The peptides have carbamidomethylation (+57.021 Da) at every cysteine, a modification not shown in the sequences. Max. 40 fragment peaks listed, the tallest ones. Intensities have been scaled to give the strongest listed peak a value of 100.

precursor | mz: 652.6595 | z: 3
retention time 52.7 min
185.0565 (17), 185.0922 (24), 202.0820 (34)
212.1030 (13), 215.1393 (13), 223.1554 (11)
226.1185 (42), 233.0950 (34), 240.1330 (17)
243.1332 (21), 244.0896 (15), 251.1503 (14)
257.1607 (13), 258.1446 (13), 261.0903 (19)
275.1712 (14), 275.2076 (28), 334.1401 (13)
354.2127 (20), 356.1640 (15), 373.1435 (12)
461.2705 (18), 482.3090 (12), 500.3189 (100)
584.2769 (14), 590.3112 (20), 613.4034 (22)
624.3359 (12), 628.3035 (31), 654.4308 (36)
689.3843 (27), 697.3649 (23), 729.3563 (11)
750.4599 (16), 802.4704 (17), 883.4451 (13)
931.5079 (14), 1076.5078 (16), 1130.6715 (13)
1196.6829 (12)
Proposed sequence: SNNEEWGEFLHIPQKK [fairly high, 90%]
Modifications: none
Mass error: +1.5 ppm
Explained intensity: 33%
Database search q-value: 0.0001
Neutral mass: 1954.957 Da
Residues the ladder does not order: S1-N2, N3-W6, G7-L10, P13-Q14
Peak identities: {"y2": 275.2076, "y4": 500.3189, "y5": 613.4034, "y6": 750.4599, "y10": 1196.6829, "b2": 202.0820, "y4-H2O": 482.3090, "b2-NH3": 185.0565, "int GEF": 334.1401, "int PQK": 354.2127}

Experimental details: The sample was taken from Leishmania mexicana MHOM/GT/2001/U1103. The sample: strain: MHOM/GT/2001/U1103 Cas9 T7; material: flagellar skeletons (axonemes) of promastigotes; genotype: parental (Cas9 T7); extract: detergent- and salt-insoluble flagellar skeleton fraction. Enzyme: trypsin. The fragmentation method was HCD, and the measurements were made on Q Exactive.